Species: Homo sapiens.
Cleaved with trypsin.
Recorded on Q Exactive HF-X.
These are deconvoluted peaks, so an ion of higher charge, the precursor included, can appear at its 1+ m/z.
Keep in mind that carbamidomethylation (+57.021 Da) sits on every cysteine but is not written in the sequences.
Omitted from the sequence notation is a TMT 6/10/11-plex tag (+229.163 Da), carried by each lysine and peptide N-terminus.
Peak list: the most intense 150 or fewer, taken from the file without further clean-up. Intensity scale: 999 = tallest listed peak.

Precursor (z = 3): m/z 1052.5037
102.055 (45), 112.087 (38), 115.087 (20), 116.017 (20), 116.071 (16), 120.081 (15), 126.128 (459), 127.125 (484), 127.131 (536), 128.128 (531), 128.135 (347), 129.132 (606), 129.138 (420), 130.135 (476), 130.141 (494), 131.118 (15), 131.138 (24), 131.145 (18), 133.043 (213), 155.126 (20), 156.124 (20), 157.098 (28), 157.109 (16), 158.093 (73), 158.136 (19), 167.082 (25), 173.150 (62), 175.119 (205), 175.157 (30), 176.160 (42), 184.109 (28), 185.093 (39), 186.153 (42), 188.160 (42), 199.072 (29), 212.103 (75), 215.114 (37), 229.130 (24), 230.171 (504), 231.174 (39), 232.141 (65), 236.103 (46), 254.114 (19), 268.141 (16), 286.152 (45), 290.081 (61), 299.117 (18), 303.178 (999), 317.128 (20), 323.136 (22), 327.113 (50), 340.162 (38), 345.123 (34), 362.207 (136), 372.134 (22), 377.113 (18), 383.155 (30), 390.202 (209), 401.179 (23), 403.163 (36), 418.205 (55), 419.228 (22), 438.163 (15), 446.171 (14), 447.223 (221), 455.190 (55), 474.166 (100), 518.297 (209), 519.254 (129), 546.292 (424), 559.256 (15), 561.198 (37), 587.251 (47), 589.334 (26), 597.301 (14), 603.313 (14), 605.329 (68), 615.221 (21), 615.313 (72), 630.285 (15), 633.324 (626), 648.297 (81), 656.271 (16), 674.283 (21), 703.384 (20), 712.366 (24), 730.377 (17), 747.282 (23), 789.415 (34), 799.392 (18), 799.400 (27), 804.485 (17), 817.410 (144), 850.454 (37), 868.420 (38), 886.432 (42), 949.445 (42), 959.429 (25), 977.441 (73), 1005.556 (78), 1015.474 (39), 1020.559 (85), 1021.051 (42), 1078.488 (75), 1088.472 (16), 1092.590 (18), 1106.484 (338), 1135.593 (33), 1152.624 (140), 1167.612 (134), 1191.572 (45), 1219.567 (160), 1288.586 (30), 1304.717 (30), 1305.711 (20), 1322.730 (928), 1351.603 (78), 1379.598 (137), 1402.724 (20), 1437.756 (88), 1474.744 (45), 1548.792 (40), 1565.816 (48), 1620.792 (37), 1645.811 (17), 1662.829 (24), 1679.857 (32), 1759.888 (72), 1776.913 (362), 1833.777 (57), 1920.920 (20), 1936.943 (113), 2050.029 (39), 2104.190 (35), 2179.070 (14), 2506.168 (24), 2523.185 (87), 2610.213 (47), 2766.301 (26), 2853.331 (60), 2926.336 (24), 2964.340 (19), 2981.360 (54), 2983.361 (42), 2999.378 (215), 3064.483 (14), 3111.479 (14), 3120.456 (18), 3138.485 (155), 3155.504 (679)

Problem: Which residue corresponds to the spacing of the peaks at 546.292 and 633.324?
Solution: Spacing 87.032 -> serine (S), residue mass 87.032.

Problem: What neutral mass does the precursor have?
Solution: 3154.489 Da, the result of (m/z minus 1.00728) times 3.

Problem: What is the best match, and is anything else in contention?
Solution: CGVSPSCELCPNQDGIFKETDAGR - almost certain

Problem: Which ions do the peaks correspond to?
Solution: 175.12 is y1; 232.14 is y2; 303.18 is y3; 418.21 is y4; 519.25 is y5; 648.30 is y6; 1005.56 is y7; 1152.62 is y8; 1322.73 is y10; 1437.76 is y11; 1565.82 is y12; 1679.86 is y13; 1776.91 is y14; 1936.94 is y15; 2050.03 is y16; 2179.07 is y17; 2523.19 is y20; 2610.21 is y21; 2766.30 is y23; 390.20 is b1; 447.22 is b2; 546.29 is b3; 633.32 is b4; 730.38 is b5; 817.41 is b6; 977.44 is b7; 1106.48 is b8; 1219.57 is b9; 1379.60 is b10; 1833.78 is b14; 2853.33 is b21; 157.11 is y1-H2O; 158.09 is y1-NH3; 215.11 is y2-NH3; 286.15 is y3-NH3; 401.18 is y4-NH3; 630.29 is y6-H2O; 1135.59 is y8-NH3; 1304.72 is y10-H2O; 1548.79 is y12-NH3; 1662.83 is y13-NH3; 1759.89 is y14-NH3; 2506.17 is y20-NH3; 615.31 is b4-H2O; 712.37 is b5-H2O; 799.40 is b6-H2O; 959.43 is b7-H2O; 1088.47 is b8-H2O; 2964.34 is b23-NH3; 362.21 is a1; 419.23 is a2; 518.30 is a3; 605.33 is a4; 789.42 is a6; 949.45 is a7; 1078.49 is a8; 1191.57 is a9; 1351.60 is a10; 3155.50 is prec; 157.10 is internal-GV; 167.08 is internal-SP-H2O; 184.11 is internal-PN-CO; 185.09 is internal-SP; 212.10 is internal-PN; 290.08 is internal-CE; 327.11 is internal-PSC-H2O; 340.16 is internal-PNQ; 345.12 is internal-PSC; 372.13 is internal-CPN; 377.11 is internal-SCE; 403.16 is internal-CEL; 455.19 is internal-PNQD; 474.17 is internal-PSCE; 587.25 is internal-PSCEL; 703.38 is internal-KETD; 747.28 is internal-PSCELC; 102.06 is imm. E; 112.09 is imm. R-NH3; 120.08 is imm. F; 133.04 is imm. C(cam); 230.17 is tag ion; 126.13 is reporter ion; 127.13 is reporter ion; 127.13 is reporter ion; 128.13 is reporter ion; 128.14 is reporter ion; 129.13 is reporter ion; 129.14 is reporter ion; 130.14 is reporter ion; 130.14 is reporter ion; 131.14 is reporter ion; 131.15 is reporter ion; 231.17 is tag ion isotope; 1305.71 is y10-H2O isotope

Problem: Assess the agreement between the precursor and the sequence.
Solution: That is an error of +0.2 ppm, since the calculated m/z is 1052.5035.

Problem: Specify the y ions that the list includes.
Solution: y1, y2, y3, y4, y5, y6, y7, y8, y10, y11, y12, y13, y14, y15, y16, y17, y20, y21 and y23.